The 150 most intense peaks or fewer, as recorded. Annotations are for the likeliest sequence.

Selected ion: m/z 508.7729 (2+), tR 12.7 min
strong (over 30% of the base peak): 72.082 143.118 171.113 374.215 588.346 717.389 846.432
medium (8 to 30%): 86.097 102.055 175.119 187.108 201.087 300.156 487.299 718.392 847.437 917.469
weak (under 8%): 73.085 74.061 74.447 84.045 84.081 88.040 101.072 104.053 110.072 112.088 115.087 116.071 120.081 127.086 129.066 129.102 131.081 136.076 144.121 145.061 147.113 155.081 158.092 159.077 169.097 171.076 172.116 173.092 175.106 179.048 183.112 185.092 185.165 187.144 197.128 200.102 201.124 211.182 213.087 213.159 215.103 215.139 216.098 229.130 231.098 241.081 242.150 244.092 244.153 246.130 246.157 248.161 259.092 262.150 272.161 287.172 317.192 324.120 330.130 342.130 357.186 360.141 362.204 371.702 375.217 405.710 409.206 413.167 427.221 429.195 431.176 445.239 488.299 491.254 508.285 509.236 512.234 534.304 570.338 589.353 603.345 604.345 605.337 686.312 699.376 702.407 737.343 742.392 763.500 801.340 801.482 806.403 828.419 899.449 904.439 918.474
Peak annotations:
ion	m/z
immonium V	72.08
b2	171.11
a2	143.12
y4	374.22
y8	846.43
y6	588.35
y7	717.39
y9	917.47
immonium L/I	86.10
y5	487.30
y1	175.12
internal AE	201.09
immonium E	102.06
y8 isotope	847.44
y7 isotope	718.39
b3	300.16
internal AE-CO	173.09
y8-H2O	828.42
internal EET-H2O	342.13
y9 isotope	918.47
internal EE	259.09
y3	317.19
y6 isotope	589.35
internal ET	231.10
immonium E-H2O	84.05
y2	246.16
internal AEE	330.13
y7-H2O	699.38
internal TL-CO	187.14
immonium T	74.06
internal EE-H2O	241.08
internal ET-H2O	213.09
b5-H2O	512.23
y4 isotope	375.22
y1-NH3	158.09
a2 isotope	144.12
y4-NH3	357.19
internal EET	360.14
y2-NH3	229.13
a3	272.16
y5 isotope	488.30
immonium V isotope	73.09
internal GA-CO	101.07
internal AEET	431.18
internal TL-H2O	197.13
b4	429.20
internal TL	215.14
internal GA	129.07
y6-H2O	570.34
y5^2	244.15
immonium R-NH3	112.09
internal LGA	242.15
b2 isotope	172.12
internal GAA	200.10
Matches:
1. VAEETLGAAR (confidence 0.99)
Molecular formula: C42H73N13O16 | Calculated monoisotopic mass: 1015.5298 Da | Precursor error: +1.4 ppm | Share of listed intensity explained: 81% | Neutral mass: 1015.531 Da | Stretches of unproven order: none

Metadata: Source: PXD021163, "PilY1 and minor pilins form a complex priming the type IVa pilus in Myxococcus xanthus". organism=Myxococcus xanthus DK 1622. The sample: strain: DK1622 derivative. Proteins were digested with trypsin. Mass spectrometer: Q Exactive.